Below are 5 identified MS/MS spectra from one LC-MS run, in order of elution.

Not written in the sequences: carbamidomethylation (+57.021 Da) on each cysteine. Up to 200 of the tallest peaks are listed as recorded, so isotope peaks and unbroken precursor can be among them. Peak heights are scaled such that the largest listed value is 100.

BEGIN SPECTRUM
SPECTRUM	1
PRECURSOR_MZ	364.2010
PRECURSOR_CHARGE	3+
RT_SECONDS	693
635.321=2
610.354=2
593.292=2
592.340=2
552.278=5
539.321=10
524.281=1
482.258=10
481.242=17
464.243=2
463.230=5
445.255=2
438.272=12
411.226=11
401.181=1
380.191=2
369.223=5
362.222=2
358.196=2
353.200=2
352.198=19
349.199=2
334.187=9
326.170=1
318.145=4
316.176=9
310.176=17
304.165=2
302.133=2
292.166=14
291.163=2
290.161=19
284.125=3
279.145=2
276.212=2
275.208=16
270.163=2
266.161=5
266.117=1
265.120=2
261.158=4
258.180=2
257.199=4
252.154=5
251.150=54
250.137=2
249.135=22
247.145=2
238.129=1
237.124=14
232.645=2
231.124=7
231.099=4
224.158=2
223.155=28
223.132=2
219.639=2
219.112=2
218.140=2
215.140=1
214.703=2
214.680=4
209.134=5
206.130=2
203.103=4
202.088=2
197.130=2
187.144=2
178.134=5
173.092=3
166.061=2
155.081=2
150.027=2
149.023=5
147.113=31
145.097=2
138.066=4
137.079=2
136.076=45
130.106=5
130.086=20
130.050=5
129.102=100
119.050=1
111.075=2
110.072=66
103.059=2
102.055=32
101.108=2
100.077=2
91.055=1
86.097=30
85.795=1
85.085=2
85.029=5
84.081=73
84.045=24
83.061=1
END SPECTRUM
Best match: HLTEATYKK
Assignment confidence: 99%
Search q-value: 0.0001 | Observed mass: 1089.581 Da | Order not shown by the fragments: H1-L2
Assigned peaks: 147.113 -> y1, 275.208 -> y2, 438.272 -> y3, 219.639 -> y3++, 539.321 -> y4, 270.163 -> y4++, 610.354 -> y5, 251.150 -> b2, 352.198 -> b3, 481.242 -> b4, 552.278 -> b5, 129.102 -> y1-H2O, 130.086 -> y1-NH3, 257.199 -> y2-H2O, 258.180 -> y2-NH3, 261.158 -> y4-H2O++, 592.340 -> y5-H2O, 334.187 -> b3-H2O, 463.230 -> b4-H2O, 635.321 -> b6-H2O, 223.155 -> a2, 524.281 -> a5, 358.196 -> p-H2O+++, 145.097 -> int. AT-CO, 155.081 -> int. AT-H2O, 173.092 -> int. AT, 187.144 -> int. LT-CO, 197.130 -> int. LT-H2O, 203.103 -> int. TE-CO, 215.140 -> int. LT, 231.099 -> int. TE, 237.124 -> int. TY-CO, 265.120 -> int. TY, 284.125 -> int. TEA-H2O, 292.166 -> int. YK, 302.133 -> int. TEA, 84.045 -> imm(E-H2O), 84.081 -> imm(K-NH3), 86.097 -> imm(L/I), 101.108 -> imm(K), 102.055 -> imm(E), 110.072 -> imm(H), 136.076 -> imm(Y), 85.085 -> imm(K-NH3) 13C, 103.059 -> imm(E) 13C, 111.075 -> imm(H) 13C, 130.106 -> y1-H2O 13C, 137.079 -> imm(Y) 13C, 224.158 -> a2 13C, 238.129 -> int. TY-CO 13C, 252.154 -> b2 13C, 276.212 -> y2 13C, 353.200 -> b3 13C

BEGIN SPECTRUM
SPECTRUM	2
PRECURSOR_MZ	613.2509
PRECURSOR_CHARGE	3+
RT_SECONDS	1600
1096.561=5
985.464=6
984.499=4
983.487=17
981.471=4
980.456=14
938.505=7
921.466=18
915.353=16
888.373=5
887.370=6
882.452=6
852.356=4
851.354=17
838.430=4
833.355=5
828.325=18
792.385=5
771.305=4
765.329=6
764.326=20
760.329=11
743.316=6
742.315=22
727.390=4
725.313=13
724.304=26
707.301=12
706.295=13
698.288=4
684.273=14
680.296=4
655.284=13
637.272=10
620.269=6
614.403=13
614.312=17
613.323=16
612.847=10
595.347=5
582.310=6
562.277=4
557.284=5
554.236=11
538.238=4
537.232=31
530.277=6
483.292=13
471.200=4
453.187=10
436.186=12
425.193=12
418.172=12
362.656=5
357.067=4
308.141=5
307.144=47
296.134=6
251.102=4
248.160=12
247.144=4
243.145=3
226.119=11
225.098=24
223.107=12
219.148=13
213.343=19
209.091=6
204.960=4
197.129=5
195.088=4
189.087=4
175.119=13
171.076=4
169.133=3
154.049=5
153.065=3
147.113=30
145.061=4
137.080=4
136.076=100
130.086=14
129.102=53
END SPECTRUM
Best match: EGFHTTSYSGSM(ox)TECK
Assignment confidence: 99%
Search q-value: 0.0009 | Observed mass: 1836.731 Da | Order not shown by the fragments: E1-H4, T5-S7
Assigned peaks: 147.113 -> y1, 307.144 -> y2, 436.186 -> y3, 537.232 -> y4, 684.273 -> y5, 771.305 -> y6, 828.325 -> y7, 915.353 -> y8, 471.200 -> b4, 760.329 -> b7, 129.102 -> y1-H2O, 130.086 -> y1-NH3, 418.172 -> y3-H2O, 620.269 -> y5-CH4SO, 707.301 -> y6-CH4SO, 764.326 -> y7-CH4SO, 851.354 -> y8-CH4SO, 453.187 -> b4-H2O, 554.236 -> b5-H2O, 655.284 -> b6-H2O, 742.315 -> b7-H2O, 145.061 -> int. SG, 171.076 -> int. TS-H2O, 189.087 -> int. TS, 223.107 -> int. SY-CO, 251.102 -> int. SY, 136.076 -> imm(Y), 137.080 -> imm(Y) 13C, 538.238 -> y4 13C, 743.316 -> b7-H2O 13C, 765.329 -> y7-CH4SO 13C, 852.356 -> y8-CH4SO 13C

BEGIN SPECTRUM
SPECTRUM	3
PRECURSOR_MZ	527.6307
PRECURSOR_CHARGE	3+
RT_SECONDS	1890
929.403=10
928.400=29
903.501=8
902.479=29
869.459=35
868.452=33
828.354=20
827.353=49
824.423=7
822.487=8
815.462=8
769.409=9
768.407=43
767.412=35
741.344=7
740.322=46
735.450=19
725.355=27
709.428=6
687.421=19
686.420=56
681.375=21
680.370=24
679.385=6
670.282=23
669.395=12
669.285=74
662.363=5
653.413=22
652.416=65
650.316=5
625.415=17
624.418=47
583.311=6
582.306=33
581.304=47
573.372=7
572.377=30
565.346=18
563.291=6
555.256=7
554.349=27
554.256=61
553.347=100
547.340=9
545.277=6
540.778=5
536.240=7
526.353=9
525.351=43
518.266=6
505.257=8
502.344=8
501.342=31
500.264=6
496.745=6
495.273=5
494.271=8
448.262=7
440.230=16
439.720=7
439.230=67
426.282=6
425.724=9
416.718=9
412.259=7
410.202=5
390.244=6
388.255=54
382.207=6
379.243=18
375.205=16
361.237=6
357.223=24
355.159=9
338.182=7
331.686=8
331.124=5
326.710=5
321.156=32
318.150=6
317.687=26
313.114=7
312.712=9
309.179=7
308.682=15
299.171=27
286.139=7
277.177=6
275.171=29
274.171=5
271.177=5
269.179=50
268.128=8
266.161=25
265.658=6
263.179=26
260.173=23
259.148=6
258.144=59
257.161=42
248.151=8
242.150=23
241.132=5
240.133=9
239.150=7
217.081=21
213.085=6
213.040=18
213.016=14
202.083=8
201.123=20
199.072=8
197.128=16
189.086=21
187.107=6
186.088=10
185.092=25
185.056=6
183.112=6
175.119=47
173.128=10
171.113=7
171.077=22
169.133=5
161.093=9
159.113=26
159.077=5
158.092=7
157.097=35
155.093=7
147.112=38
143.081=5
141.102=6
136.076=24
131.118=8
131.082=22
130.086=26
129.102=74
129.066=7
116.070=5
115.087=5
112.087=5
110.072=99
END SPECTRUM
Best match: HKISVNSENALLQK
Assignment confidence: 99%
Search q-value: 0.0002 | Observed mass: 1579.870 Da | Order not shown by the fragments: H1-K2, S4-V5
Assigned peaks: 147.112 -> y1, 275.171 -> y2, 388.255 -> y3, 501.342 -> y4, 572.377 -> y5, 686.420 -> y6, 815.462 -> y7, 266.161 -> b2, 379.243 -> b3, 565.346 -> b5, 679.385 -> b6, 505.257 -> b9++, 540.778 -> b10++, 129.102 -> y1-H2O, 130.086 -> y1-NH3, 257.161 -> y2-H2O, 258.144 -> y2-NH3, 669.395 -> y6-NH3, 500.264 -> y9-NH3++, 248.151 -> b2-H2O, 361.237 -> b3-H2O, 448.262 -> b4-H2O, 547.340 -> b5-H2O, 274.171 -> b5-H2O++, 662.363 -> b6-NH3, 331.686 -> b6-NH3++, 375.205 -> b7-NH3++, 439.230 -> b8-H2O++, 439.720 -> b8-NH3++, 496.745 -> b9-NH3++, 299.171 -> int. NAL, 313.114 -> int. NSE-H2O, 331.124 -> int. NSE, 412.259 -> int. NALL, 110.072 -> imm(H), 259.148 -> y2-NH3 13C, 502.344 -> y4 13C, 687.421 -> y6 13C

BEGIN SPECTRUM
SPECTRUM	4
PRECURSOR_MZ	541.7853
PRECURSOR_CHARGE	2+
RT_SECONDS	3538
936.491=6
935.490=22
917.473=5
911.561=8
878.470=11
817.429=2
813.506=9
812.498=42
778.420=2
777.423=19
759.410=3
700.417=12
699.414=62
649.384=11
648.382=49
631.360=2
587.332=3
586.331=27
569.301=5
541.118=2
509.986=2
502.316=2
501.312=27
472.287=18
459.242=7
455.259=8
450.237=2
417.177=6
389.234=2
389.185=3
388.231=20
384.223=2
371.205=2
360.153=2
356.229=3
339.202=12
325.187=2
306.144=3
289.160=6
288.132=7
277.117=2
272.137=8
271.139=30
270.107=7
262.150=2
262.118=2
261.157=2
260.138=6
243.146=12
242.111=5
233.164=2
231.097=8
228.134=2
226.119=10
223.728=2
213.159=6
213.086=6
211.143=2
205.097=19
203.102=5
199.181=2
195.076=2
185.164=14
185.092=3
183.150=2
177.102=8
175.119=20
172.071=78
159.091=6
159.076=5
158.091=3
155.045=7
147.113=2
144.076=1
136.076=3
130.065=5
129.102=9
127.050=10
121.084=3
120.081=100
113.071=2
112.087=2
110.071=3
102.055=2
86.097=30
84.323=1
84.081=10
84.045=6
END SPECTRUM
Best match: FGTEFIVNR
Assignment confidence: 99%
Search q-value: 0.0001 | Observed mass: 1081.556 Da | Order not shown by the fragments: none
Assigned peaks: 175.119 -> y1, 289.160 -> y2, 388.231 -> y3, 501.312 -> y4, 648.382 -> y5, 777.423 -> y6, 878.470 -> y7, 935.490 -> y8, 205.097 -> b2, 306.144 -> b3, 158.091 -> y1-NH3, 272.137 -> y2-NH3, 371.205 -> y3-NH3, 631.360 -> y5-NH3, 759.410 -> y6-H2O, 917.473 -> y8-H2O, 459.242 -> y8-H2O++, 288.132 -> b3-H2O, 417.177 -> b4-H2O, 177.102 -> a2, 159.076 -> int. GT, 185.164 -> int. IV-CO, 203.102 -> int. TE-CO, 213.086 -> int. TE-H2O, 213.159 -> int. IV, 231.097 -> int. TE, 233.164 -> int. FI-CO, 261.157 -> int. FI, 277.117 -> int. EF, 84.045 -> imm(E-H2O), 86.097 -> imm(L/I), 102.055 -> imm(E), 112.087 -> imm(R-NH3), 120.081 -> imm(F), 121.084 -> imm(F) 13C, 389.234 -> y3 13C, 502.316 -> y4 13C, 649.384 -> y5 13C, 778.420 -> y6 13C, 936.491 -> y8 13C
Probably mixed in: GNVIINPLSR [z=2] - 172.071 -> b2, 262.150 -> y2, 271.139 -> b3, 384.223 -> b4, 472.287 -> y4, 586.331 -> y5, 699.414 -> y6, 812.498 -> y7, 911.561 -> y8

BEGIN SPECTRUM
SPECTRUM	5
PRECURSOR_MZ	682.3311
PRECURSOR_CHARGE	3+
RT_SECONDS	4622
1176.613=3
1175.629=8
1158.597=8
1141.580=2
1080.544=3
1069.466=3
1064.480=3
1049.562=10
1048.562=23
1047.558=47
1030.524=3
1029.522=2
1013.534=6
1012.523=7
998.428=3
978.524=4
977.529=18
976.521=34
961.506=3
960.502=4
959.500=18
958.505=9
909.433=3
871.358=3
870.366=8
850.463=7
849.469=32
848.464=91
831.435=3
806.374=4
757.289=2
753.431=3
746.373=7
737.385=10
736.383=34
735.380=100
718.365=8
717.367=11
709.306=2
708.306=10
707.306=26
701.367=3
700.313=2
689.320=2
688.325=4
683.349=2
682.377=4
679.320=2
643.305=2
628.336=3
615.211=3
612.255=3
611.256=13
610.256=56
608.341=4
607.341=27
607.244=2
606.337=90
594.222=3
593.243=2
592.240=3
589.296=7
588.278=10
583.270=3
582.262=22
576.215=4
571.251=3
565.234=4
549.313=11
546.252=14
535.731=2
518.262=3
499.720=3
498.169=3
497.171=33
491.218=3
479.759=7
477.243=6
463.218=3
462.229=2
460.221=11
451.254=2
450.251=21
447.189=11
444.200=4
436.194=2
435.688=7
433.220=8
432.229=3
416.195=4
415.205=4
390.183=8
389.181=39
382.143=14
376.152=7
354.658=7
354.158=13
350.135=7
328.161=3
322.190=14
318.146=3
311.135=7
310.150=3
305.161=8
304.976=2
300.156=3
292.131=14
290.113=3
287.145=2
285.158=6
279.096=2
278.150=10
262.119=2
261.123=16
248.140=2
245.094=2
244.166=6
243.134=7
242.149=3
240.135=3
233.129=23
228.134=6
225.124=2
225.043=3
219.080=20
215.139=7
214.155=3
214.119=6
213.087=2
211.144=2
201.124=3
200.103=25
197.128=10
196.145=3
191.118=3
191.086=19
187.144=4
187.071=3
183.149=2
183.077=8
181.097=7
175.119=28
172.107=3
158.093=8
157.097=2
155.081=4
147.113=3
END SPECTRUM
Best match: M(ox)AYDLPYQAQLEGVQFR
Assignment confidence: 99%
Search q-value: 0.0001 | Observed mass: 2043.971 Da | Order not shown by the fragments: M1-A2
Assigned peaks: 175.119 -> y1, 322.190 -> y2, 450.251 -> y3, 549.313 -> y4, 606.337 -> y5, 735.380 -> y6, 848.464 -> y7, 976.521 -> y8, 1047.558 -> y9, 1175.629 -> y10, 219.080 -> b2, 382.143 -> b3, 497.171 -> b4, 610.256 -> b5, 707.306 -> b6, 870.366 -> b7, 998.428 -> b8, 1069.466 -> b9, 158.093 -> y1-NH3, 305.161 -> y2-NH3, 433.220 -> y3-NH3, 717.367 -> y6-H2O, 831.435 -> y7-NH3, 958.505 -> y8-H2O, 959.500 -> y8-NH3, 479.759 -> y8-H2O++, 1030.524 -> y9-NH3, 1158.597 -> y10-NH3, 155.081 -> b2-CH4SO, 318.146 -> b3-CH4SO, 592.240 -> b5-H2O, 643.305 -> b6-CH4SO, 806.374 -> b7-CH4SO, 191.086 -> a2, 582.262 -> a5, 157.097 -> int. GV, 172.107 -> int. QA-CO, 183.149 -> int. LP-CO, 187.071 -> int. EG, 200.103 -> int. QA, 211.144 -> int. LP, 214.155 -> int. QL-CO, 215.139 -> int. LE-CO, 225.124 -> int. LE-H2O, 228.134 -> int. VQ, 233.129 -> int. PY-CO, 242.149 -> int. QL, 243.134 -> int. LE, 261.123 -> int. PY, 279.096 -> int. YD, 285.158 -> int. GVQ, 292.131 -> int. YQ, 300.156 -> int. LEG, 328.161 -> int. QAQ, 350.135 -> int. AYD, 389.181 -> int. PYQ, 460.221 -> int. PYQA, 463.218 -> int. AYDL, 588.278 -> int. PYQAQ, 701.367 -> int. PYQAQL, 390.183 -> int. PYQ 13C, 451.254 -> y3 13C, 583.270 -> a5 13C, 607.341 -> y5 13C, 608.341 -> y5 13C2, 611.256 -> b5 13C, 612.255 -> b5 13C2, 708.306 -> b6 13C, 709.306 -> b6 13C2, 718.365 -> y6-H2O 13C, 736.383 -> y6 13C, 737.385 -> y6 13C2, 849.469 -> y7 13C, 960.502 -> y8-NH3 13C, 961.506 -> y8-NH3 13C2, 977.529 -> y8 13C, 978.524 -> y8 13C2, 1048.562 -> y9 13C, 1049.562 -> y9 13C2

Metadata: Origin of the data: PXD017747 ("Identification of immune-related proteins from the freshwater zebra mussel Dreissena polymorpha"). The material is from Dreissena polymorpha. Digested with trypsin. Mass spectrometer: Q Exactive HF.